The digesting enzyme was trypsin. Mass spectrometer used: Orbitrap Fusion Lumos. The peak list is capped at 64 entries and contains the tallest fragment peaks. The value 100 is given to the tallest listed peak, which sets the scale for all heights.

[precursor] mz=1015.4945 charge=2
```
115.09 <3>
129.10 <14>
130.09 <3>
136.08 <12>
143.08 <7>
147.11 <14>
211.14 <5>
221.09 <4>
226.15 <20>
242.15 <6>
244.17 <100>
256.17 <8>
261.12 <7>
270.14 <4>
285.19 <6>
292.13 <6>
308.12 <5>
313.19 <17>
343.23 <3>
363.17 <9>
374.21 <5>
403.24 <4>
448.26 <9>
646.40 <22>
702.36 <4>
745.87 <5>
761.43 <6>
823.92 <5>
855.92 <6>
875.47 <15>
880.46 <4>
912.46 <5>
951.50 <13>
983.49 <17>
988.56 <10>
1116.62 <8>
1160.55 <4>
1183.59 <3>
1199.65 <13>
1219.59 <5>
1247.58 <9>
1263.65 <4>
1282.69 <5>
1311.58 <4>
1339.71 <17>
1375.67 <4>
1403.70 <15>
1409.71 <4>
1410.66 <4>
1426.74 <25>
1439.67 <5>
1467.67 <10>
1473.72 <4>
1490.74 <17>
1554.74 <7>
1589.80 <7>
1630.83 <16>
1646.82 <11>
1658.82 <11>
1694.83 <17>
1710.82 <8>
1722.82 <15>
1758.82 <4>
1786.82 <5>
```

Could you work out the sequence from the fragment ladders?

With m/z 1015.4945 and charge 2+, the precursor has a neutral mass of 2028.974 Da.

The y-ion series, read from the C-terminus, with a start of 19.018 (water plus a proton):
y1 147.11: +128.09 = K
y2 244.17: +97.06 = P
y3 343.23: +99.06 = V
y5 646.40: +303.17 = possibly F + R (order not shown)
y6 761.43: +115.03 = D
y7 875.47: +114.04 = N
y8 988.56: +113.09 = L/I
y9 1116.62: +128.06 = Q
y10 1263.65: +147.03 = M(+15.99)
y? 1554.74: +291.09 = possibly C(+57.02) + M (order not shown)
Going from the last y ion to the whole peptide (MH+): 475.24 = an open gap

b ions read from the N-terminal end; the starting point is a proton (1.007):
b2 143.08: +142.07 = perhaps A + A
b3 256.17: +113.09 = L/I
b4 313.19: +57.02 = G
b? 1786.82: +1473.63 = an open gap
Step from the last b ion to MH+ less water: 225.15 = possibly K + P (order not shown)

From b 313.19, y 1554.74 and the neutral mass: 163.06 = Y

These singly charged ions give only part of the sequence: {142.07}LGY{291.09}M[Oxidation]QLND{303.17}VPK. L is written for L/I.

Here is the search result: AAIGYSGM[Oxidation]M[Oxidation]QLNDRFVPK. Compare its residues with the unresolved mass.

142.07 Da is AA, whose residues add up to 142.074.
291.09 Da is SGM[Oxidation], whose residues add up to 291.089.
303.17 Da is RF, whose residues add up to 303.170.
Total: 2028.976 Da calculated, 2028.974 Da from the precursor.

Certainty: 0.99
Interpreted peaks: 115.09 = a2; 129.10 = y1-H2O; 130.09 = y1-NH3; 136.08 = Y immonium; 143.08 = b2; 147.11 = y1; 226.15 = y2-H2O; 242.15 = AIG internal; 244.17 = y2; 256.17 = b3; 285.19 = a4; 308.12 = GYS internal; 313.19 = b4; 343.23 = y3; 403.24 = RFV internal; 646.40 = y5; 761.43 = y6; 875.47 = y7; 983.49 = parent-CH4SO 2+; 988.56 = y8; 1116.62 = y9; 1199.65 = y10-CH4SO; 1263.65 = y10; 1490.74 = y13-CH4SO; 1554.74 = y13; 1710.82 = y15-CH4SO; 1722.82 = b16-CH4SO; 1758.82 = a16; 1786.82 = b16